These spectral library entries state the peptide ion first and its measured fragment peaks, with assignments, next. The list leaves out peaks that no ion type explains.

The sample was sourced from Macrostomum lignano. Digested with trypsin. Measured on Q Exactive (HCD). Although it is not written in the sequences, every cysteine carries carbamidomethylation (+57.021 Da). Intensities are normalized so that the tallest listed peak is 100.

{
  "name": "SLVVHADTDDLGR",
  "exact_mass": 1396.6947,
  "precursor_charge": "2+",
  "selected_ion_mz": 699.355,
  "peak_mz": [201.123, 500.228, 300.192, 862.390, 110.072, 999.449, 345.224, 173.129, 791.353, 676.326, 175.119, 460.251, 1098.518, 237.135, 209.103, 549.762, 536.319, 508.324, 209.140, 599.296, 171.149, 181.108, 158.092, 336.203, 399.260, 308.172, 491.223, 1197.586, 232.140, 607.357, 324.131, 215.114, 1053.485, 171.113, 575.279, 112.087, 143.118, 982.427, 371.264, 282.181, 199.144, 328.198, 183.113, 213.160, 981.438, 185.165],
  "int": [100.0, 65.5, 64.7, 63.4, 55.7, 55.7, 51.4, 45.6, 27.9, 26.6, 21.9, 20.8, 20.7, 19.3, 15.6, 15.0, 9.4, 7.7, 7.4, 7.3, 6.2, 5.9, 5.4, 5.4, 5.1, 4.8, 4.7, 4.7, 4.5, 4.2, 4.2, 3.6, 3.0, 3.0, 2.7, 2.6, 2.6, 2.5, 2.4, 2.2, 2.1, 2.1, 2.1, 2.0, 1.9, 1.9],
  "ann": ["b2", "y9 2+", "b3", "y8", "H immonium", "y9", "y3", "a2", "y7", "y6", "y1", "y4", "y10", "internal VH", "internal HA", "y10 2+", "b5", "a5", "internal VH-CO", "y11 2+", "internal VV-CO", "internal HA-CO", "y1-NH3", "internal VVH", "b4", "internal VHA", "y9-H2O 2+", "y11", "y2", "b6", "internal HAD", "y2-NH3", "b10", "internal LG", "y5", "R-NH3 immonium", "internal LG-CO", "y9-NH3", "a4", "b3-H2O", "internal VV", "y3-NH3", "b2-H2O", "internal LV", "y9-H2O", "internal LV-CO"]
}
Estimated probability: 99%

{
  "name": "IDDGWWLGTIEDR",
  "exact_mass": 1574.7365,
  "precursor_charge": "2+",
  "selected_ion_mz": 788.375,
  "peak_mz": [159.092, 175.119, 690.343, 803.427, 989.507, 290.146, 559.252, 201.124, 359.136, 229.119, 272.175, 244.107, 474.162, 288.082, 532.274, 197.128, 419.187, 158.092, 143.118, 300.171, 272.160, 633.319, 215.139, 344.144, 254.149, 216.113, 243.133, 587.245, 1175.584, 401.167, 1232.602, 102.055, 231.061, 171.113, 112.087, 430.188, 187.144, 373.165, 673.316, 273.119, 569.236, 672.326],
  "int": [100.0, 75.9, 63.3, 43.0, 42.9, 27.1, 17.6, 16.4, 15.1, 13.0, 12.4, 11.7, 11.7, 11.3, 9.5, 8.8, 8.2, 7.4, 7.0, 6.8, 6.4, 6.3, 6.2, 6.2, 6.1, 6.0, 5.5, 5.1, 4.9, 4.9, 4.8, 4.7, 4.6, 4.5, 4.3, 4.2, 3.9, 3.7, 3.6, 3.4, 3.1, 3.1],
  "ann": ["W immonium", "y1", "y6", "y7", "y8", "y2", "a5", "a2", "internal DGW", "b2", "internal WL-CO", "internal GW", "internal DDGW", "internal DDG", "y4", "internal TI-H2O", "y3", "y1-NH3", "internal LG-CO", "internal WL", "internal LGT", "y5", "internal TI", "b3", "internal LGT-H2O", "internal GW-CO", "internal IE", "b5", "y9", "b4", "y10", "E immonium", "internal DD", "internal LG", "R-NH3 immonium", "internal GWW", "internal TI-CO", "internal WW", "y6-NH3", "y2-NH3", "b5-H2O", "y6-H2O"]
}
Estimated probability: 99%

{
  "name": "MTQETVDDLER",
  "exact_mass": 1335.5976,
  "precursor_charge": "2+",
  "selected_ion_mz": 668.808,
  "peak_mz": [847.416, 647.300, 976.459, 101.071, 532.273, 746.368, 417.246, 104.053, 175.119, 543.757, 205.101, 230.114, 1104.517, 1087.492, 958.448, 215.085, 343.144, 258.109, 233.096, 240.098, 212.103, 1205.565, 359.156, 304.161, 341.146, 173.129, 1086.506, 213.087, 361.154, 201.124, 490.196, 287.135, 158.093, 829.405, 1187.551, 629.288, 400.219, 102.055, 472.186, 630.273, 316.150, 573.231, 515.243, 231.098, 330.129, 112.087, 431.176, 315.148, 243.134, 202.119],
  "int": [100.0, 83.1, 82.4, 61.2, 55.4, 53.7, 52.0, 49.6, 49.5, 43.5, 42.6, 39.6, 29.2, 28.6, 23.7, 23.5, 23.2, 22.3, 21.6, 17.2, 15.7, 15.0, 15.0, 11.6, 9.6, 9.6, 9.5, 9.4, 8.7, 6.6, 5.9, 5.0, 4.9, 4.7, 3.5, 3.3, 3.2, 2.9, 2.8, 2.8, 2.6, 2.5, 2.5, 2.4, 2.4, 2.2, 2.2, 2.2, 2.1, 2.0],
  "ann": ["y7", "y5", "y8", "Q immonium", "y4", "y6", "y3", "M immonium", "y1", "y9-H2O 2+", "a2", "internal TQ", "y9", "y9-NH3", "y8-H2O", "b2-H2O", "b3-H2O", "internal QE", "b2", "internal QE-H2O", "internal TQ-H2O", "y10", "internal TQE", "y2", "internal TQE-H2O", "internal TV-CO", "y9-H2O", "internal ET-H2O", "b3", "internal TV", "b4", "y2-NH3", "y1-NH3", "y7-H2O", "y10-H2O", "y5-H2O", "y3-NH3", "E immonium", "b4-H2O", "y5-NH3", "internal TVD", "b5-H2O", "y4-NH3", "internal ET", "internal VDD", "R-NH3 immonium", "internal TVDD", "y5-H2O 2+", "internal LE", "internal TQ-CO"]
}
Estimated probability: 99%

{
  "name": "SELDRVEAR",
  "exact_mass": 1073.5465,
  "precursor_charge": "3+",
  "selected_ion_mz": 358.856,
  "peak_mz": [429.744, 189.087, 246.156, 315.688, 175.119, 373.202, 217.082, 474.268, 494.265, 158.093, 728.369, 375.199, 112.088, 102.056, 385.220, 485.260, 229.130, 201.124, 307.174, 229.118, 157.108, 421.229, 364.687, 500.244, 357.188, 272.136, 420.738, 484.286],
  "int": [100.0, 69.1, 65.9, 55.9, 43.8, 24.8, 22.4, 22.1, 20.9, 19.3, 17.8, 16.4, 15.7, 14.2, 13.9, 12.7, 7.7, 6.8, 5.6, 5.5, 5.3, 4.5, 3.9, 3.4, 2.9, 2.5, 2.1, 2.0],
  "ann": ["y7 2+", "a2", "y2", "y5 2+", "y1", "y6 2+", "b2", "y4", "y8 2+", "y1-NH3", "y6-NH3", "y3", "R-NH3 immonium", "E immonium", "internal LDR", "y8-H2O 2+", "y2-NH3", "internal LD-CO", "y5-NH3 2+", "internal LD", "y1-H2O", "y7-NH3 2+", "y6-NH3 2+", "internal DRVE", "y3-H2O", "internal DR", "y7-H2O 2+", "internal LDRV"]
}
Estimated probability: 99%

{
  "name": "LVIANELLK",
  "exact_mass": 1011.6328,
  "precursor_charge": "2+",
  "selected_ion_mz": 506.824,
  "peak_mz": [185.165, 213.160, 800.489, 428.214, 687.405, 315.130, 260.198, 357.177, 244.093, 373.281, 129.102, 147.113, 616.367, 186.087, 299.171, 185.128, 130.086, 157.134, 470.261, 899.553, 243.134, 502.321, 339.165],
  "int": [100.0, 33.1, 32.0, 24.1, 22.4, 15.3, 11.4, 10.7, 9.9, 9.7, 7.5, 7.3, 7.2, 6.7, 5.0, 4.7, 4.3, 3.6, 3.5, 2.8, 2.6, 2.4, 1.5],
  "ann": ["a2", "b2", "y7", "internal IANE", "y6", "internal ANE", "y2", "internal NEL", "internal NE", "y3", "y1-H2O", "y1", "y5", "internal AN", "internal IAN", "internal IA", "y1-NH3", "internal IA-CO", "internal NELL", "y8", "internal EL", "y4", "internal NEL-H2O"]
}
Estimated probability: 99%